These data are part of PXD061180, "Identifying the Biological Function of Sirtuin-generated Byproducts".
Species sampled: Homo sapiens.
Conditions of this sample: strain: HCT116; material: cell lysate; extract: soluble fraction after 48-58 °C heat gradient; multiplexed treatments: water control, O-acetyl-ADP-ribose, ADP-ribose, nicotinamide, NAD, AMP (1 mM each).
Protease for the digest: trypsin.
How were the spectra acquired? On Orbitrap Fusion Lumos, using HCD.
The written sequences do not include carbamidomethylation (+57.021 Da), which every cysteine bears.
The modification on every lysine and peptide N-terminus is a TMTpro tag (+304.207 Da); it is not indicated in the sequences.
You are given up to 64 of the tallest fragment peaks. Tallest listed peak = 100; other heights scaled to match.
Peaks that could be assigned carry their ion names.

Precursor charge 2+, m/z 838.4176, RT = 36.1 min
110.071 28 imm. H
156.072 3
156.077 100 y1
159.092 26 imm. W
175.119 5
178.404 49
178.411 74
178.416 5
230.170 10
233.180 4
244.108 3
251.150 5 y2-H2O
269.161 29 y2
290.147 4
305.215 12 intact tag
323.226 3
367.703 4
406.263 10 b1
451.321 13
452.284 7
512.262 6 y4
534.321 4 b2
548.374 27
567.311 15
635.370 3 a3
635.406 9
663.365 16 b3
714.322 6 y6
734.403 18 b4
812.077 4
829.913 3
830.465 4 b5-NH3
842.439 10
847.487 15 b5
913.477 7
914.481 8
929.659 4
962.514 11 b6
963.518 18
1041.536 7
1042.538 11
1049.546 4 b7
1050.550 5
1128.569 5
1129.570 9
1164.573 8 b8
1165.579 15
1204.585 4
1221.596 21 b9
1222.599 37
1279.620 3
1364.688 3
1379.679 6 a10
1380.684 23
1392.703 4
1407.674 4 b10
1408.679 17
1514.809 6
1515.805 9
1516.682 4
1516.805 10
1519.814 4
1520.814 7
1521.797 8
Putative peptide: TQEALDSDGWLH, 99%
Mass error: +1.9 ppm | Backbone bonds with an ion: 11 of 11 | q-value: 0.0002 | Precursor neutral mass: 1674.821 Da | Order taken from the database: none